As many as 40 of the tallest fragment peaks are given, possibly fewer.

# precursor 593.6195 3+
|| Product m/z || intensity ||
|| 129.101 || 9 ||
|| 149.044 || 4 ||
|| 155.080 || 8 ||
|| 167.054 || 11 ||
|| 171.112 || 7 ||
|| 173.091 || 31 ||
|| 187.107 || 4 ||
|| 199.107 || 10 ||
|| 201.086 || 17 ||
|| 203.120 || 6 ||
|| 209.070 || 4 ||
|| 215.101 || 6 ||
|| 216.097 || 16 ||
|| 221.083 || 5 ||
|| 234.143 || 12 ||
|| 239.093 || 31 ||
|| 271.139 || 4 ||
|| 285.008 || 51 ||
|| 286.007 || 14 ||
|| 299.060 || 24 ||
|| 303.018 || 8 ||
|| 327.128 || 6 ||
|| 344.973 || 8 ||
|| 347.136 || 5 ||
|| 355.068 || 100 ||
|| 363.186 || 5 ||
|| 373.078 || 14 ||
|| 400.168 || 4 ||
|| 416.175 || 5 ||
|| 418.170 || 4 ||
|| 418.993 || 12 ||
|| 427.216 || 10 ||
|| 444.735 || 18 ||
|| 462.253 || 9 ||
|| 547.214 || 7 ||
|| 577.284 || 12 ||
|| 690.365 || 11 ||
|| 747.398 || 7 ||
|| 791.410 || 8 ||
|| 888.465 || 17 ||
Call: AESGAMVASSPTIDVESK (confidence 99%)
PTMs: none
Molecular formula: C73H123N19O30S
Mass error: -2.1 ppm
Source protein: TIGR00266 family protein (NITMOv2_4561, A0A0K2GJ25)
Taxon: Nitrospira moscoviensis
Observed mass: 1777.837 Da
Ion assignments:
  234.143 y2
  363.186 y3
  462.253 y4
  577.284 y5
  690.365 y6
  791.410 y7
  888.465 y8
  444.735 y8 2+
  201.086 b2
  416.175 b5
  547.214 b6
  129.101 y1-H2O
  327.128 b4-H2O
  173.091 a2
  216.097 SGA internal
  347.136 SGAM internal
  427.216 PTID internal

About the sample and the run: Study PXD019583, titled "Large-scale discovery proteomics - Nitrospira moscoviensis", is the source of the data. This one is from Nitrospira moscoviensis. Conditions of this sample: run type: fraction series; strain: M-1; genome: NZ_CP011801.1; material: cells; medium: NOB mineral salts medium with nitrite; setting: membrane bioreactor, steady state; extract: soluble protein fraction, high pH reversed-phase fractionated; fraction: high pH fraction 2. Protease used: trypsin. Data acquired on Q Exactive.